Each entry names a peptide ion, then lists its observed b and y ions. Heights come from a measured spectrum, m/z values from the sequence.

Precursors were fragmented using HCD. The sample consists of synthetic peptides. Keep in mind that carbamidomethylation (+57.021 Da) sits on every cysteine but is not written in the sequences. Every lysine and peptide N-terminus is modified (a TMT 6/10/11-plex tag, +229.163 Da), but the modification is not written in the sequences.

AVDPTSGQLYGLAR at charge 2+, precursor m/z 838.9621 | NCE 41
175.119 ... 320 = y1
246.156 ... 50 = y2
301.207 ... 580 = b1
359.240 ... 20 = y3
400.276 ... 230 = b2
416.262 ... 80 = y4
515.303 ... 860 = b3
579.325 ... 70 = y5
612.355 ... 30 = b4
692.409 ... 50 = y6
713.403 ... 90 = b5
800.435 ... 40 = b6
820.468 ... 20 = y7
857.457 ... 70 = b7
877.489 ... 60 = y8
964.521 ... 70 = y9
985.515 ... 150 = b8
1065.569 ... 40 = y10
1098.599 ... 40 = b9
1162.621 ... 1000 = y11
1277.648 ... 30 = y12
1376.717 ... 20 = y13

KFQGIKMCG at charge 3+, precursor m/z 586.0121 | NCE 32
236.070 ... 220 = y2
294.218 ... 580 = b1(2+)
367.110 ... 130 = y3
367.752 ... 360 = b2(2+)
431.781 ... 1000 = b3(2+)
460.292 ... 550 = b4(2+)
516.834 ... 400 = b5(2+)
587.428 ... 210 = b1
695.463 ... 210 = b6(2+)
724.368 ... 590 = y4
734.497 ... 90 = b2
760.983 ... 80 = b7(2+)
837.452 ... 140 = y5
862.555 ... 60 = b3
894.474 ... 570 = y6
919.577 ... 100 = b4
1022.532 ... 140 = y7
1032.661 ... 120 = b5
1169.601 ... 250 = y8

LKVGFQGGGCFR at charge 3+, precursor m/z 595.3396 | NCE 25
175.119 ... 330 = y1
322.187 ... 50 = y2
343.254 ... 170 = b1
350.760 ... 300 = b2(2+)
400.294 ... 600 = b3(2+)
428.805 ... 370 = b4(2+)
502.339 ... 580 = b5(2+)
566.368 ... 1000 = b6(2+)
651.900 ... 320 = b9(2+)
653.282 ... 680 = y6
721.382 ... 540 = y11(2+)
731.916 ... 580 = b10(2+)
781.341 ... 340 = y7
805.450 ... 500 = b11(2+)
928.409 ... 180 = y8
985.431 ... 390 = y9
1084.499 ... 140 = y10

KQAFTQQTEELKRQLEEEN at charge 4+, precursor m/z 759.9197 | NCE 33
393.766 ... 500 = b3(2+)
467.300 ... 500 = b4(2+)
517.824 ... 500 = b5(2+)
581.853 ... 500 = b6(2+)
694.391 ... 500 = y9(2+)
760.927 ... 1000 = b9(2+)

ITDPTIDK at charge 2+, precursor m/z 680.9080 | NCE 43
343.254 ... 480 = b1
376.276 ... 970 = y1
444.302 ... 190 = b2
491.303 ... 240 = y2
559.329 ... 1000 = b3
604.387 ... 110 = y3
656.382 ... 20 = b4
705.434 ... 60 = y4
757.429 ... 60 = b5
802.487 ... 500 = y5
870.513 ... 20 = b6
917.514 ... 30 = y6
985.540 ... 40 = b7
1018.562 ... 40 = y7

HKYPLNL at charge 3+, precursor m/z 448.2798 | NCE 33
132.102 ... 60 = y1
184.118 ... 30 = b1(2+)
246.145 ... 60 = y2
362.747 ... 300 = b2(2+)
367.229 ... 30 = b1
444.279 ... 1000 = b3(2+)
456.282 ... 20 = y4
492.805 ... 70 = b4(2+)
549.347 ... 280 = b5(2+)
606.369 ... 220 = b6(2+)

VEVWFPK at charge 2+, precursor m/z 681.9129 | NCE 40
329.239 ... 260 = b1
376.276 ... 200 = y1
458.281 ... 620 = b2
473.328 ... 1000 = y2
557.350 ... 400 = b3
620.397 ... 210 = y3
743.429 ... 250 = b4
806.476 ... 110 = y4
890.497 ... 150 = b5
905.545 ... 30 = y5
1034.587 ... 40 = y6

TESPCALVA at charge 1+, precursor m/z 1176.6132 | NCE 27
331.218 ... 80 = b1
460.260 ... 280 = b2
547.292 ... 470 = b3
630.328 ... 160 = y6
717.360 ... 40 = y7
804.376 ... 140 = b5
875.413 ... 410 = b6
988.497 ... 890 = b7
1087.566 ... 1000 = b8

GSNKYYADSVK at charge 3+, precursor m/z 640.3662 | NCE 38
374.224 ... 70 = b2
376.276 ... 650 = y1
423.266 ... 150 = b4(2+)
475.344 ... 110 = y2
488.267 ... 60 = b3
504.798 ... 320 = b5(2+)
562.376 ... 740 = y3
586.329 ... 330 = b6(2+)
621.848 ... 240 = b7(2+)
677.403 ... 190 = y4
679.361 ... 1000 = b8(2+)
716.416 ... 60 = y8(2+)
722.877 ... 290 = b9(2+)
748.440 ... 310 = y5
772.411 ... 160 = b10(2+)
911.504 ... 160 = y6
1074.567 ... 80 = y7

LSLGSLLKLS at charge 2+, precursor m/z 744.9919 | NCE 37
343.254 ... 490 = b1
430.286 ... 420 = b2
543.370 ... 230 = b3
576.392 ... 310 = y3
600.392 ... 180 = b4
635.929 ... 1000 = b8(2+)
687.424 ... 300 = b5
689.476 ... 210 = y4
692.471 ... 560 = b9(2+)
800.508 ... 340 = b6
802.560 ... 120 = y5
889.592 ... 100 = y6
913.592 ... 290 = b7
946.613 ... 310 = y7
1059.698 ... 140 = y8
1146.729 ... 360 = y9

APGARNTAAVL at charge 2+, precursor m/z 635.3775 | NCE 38
132.102 ... 50 = y1
231.170 ... 180 = y2
301.207 ... 1000 = b1
302.207 ... 90 = y3
341.714 ... 150 = b5(2+)
398.260 ... 10 = b2
398.735 ... 80 = b6(2+)
449.259 ... 80 = b7(2+)
455.282 ... 30 = b3
484.777 ... 160 = b8(2+)
485.277 ... 80 = y10(2+)
520.296 ... 590 = b9(2+)
526.319 ... 80 = b4
569.830 ... 360 = b10(2+)
872.495 ... 20 = y9
968.547 ... 10 = b8
969.548 ... 430 = y10
1039.585 ... 50 = b9